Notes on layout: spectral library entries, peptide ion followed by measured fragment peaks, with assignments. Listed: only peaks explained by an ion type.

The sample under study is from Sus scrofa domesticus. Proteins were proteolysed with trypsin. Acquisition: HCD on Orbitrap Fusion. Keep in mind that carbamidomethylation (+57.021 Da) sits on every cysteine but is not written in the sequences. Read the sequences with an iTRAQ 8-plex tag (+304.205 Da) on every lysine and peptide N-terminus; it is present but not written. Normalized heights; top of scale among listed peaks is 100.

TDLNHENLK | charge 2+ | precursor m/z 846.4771
<peaks>
pic 110.071 / 20 = imm. H
pic 406.255 / 15 = b1
pic 443.238 / 9 = b5++
pic 451.312 / 74 = y1
pic 507.760 / 21 = b6++
pic 521.283 / 100 = b2
pic 556.268 / 9 = b7-NH3++
pic 564.396 / 16 = y2
pic 564.779 / 25 = b7++
pic 621.323 / 8 = b8++
pic 634.363 / 16 = b3
pic 678.439 / 24 = y3
pic 720.411 / 8 = a4
pic 730.405 / 8 = b4-H2O
pic 748.408 / 56 = b4
pic 807.480 / 11 = y4
pic 837.460 / 12 = precursor-H2O++
pic 837.967 / 20 = precursor-NH3++
pic 867.471 / 12 = b5-H2O
pic 885.471 / 32 = b5
pic 944.543 / 19 = y5
pic 1014.498 / 27 = b6
pic 1058.568 / 8 = y6
pic 1111.529 / 8 = b7-NH3
pic 1128.550 / 30 = b7
pic 1171.670 / 19 = y7
pic 1241.639 / 21 = b8
</peaks>
ID confidence: 99%

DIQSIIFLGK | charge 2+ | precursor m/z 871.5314
<peaks>
pic 420.236 / 100 = b1
pic 451.315 / 55 = y1
pic 505.331 / 7 = a2
pic 508.336 / 34 = y2
pic 533.320 / 20 = b2
pic 621.422 / 12 = y3
pic 633.389 / 7 = a3
pic 661.375 / 33 = b3
pic 730.402 / 20 = b4-H2O
pic 748.413 / 32 = b4
pic 768.489 / 18 = y4
pic 833.504 / 10 = a5
pic 843.485 / 18 = b5-H2O
pic 861.497 / 29 = b5
pic 881.571 / 12 = y5
pic 974.584 / 32 = b6
pic 1081.680 / 6 = y7
pic 1121.645 / 16 = b7
pic 1234.719 / 8 = b8
</peaks>
ID confidence: 99%

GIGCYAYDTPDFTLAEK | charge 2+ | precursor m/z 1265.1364
<peaks>
pic 136.076 / 11 = imm. Y
pic 213.087 / 13 = int PD
pic 305.208 / 33 = tag ion
pic 362.229 / 100 = b1
pic 447.317 / 37 = a2
pic 451.313 / 75 = y1
pic 475.311 / 53 = b2
pic 532.333 / 16 = b3
pic 562.345 / 10 = y2-H2O
pic 580.355 / 29 = y2
pic 651.394 / 16 = y3
pic 664.371 / 15 = a4
pic 692.370 / 31 = b4
pic 764.481 / 9 = y4
pic 827.438 / 23 = a5
pic 855.427 / 28 = b5
pic 865.521 / 13 = y5
pic 898.472 / 10 = a6
pic 926.470 / 41 = b6
pic 1012.581 / 11 = y6
pic 1089.527 / 13 = b7
pic 1204.556 / 43 = b8
pic 1224.687 / 18 = y8
pic 1305.612 / 10 = b9
pic 1657.857 / 9 = y12-NH3
</peaks>
ID confidence: 99%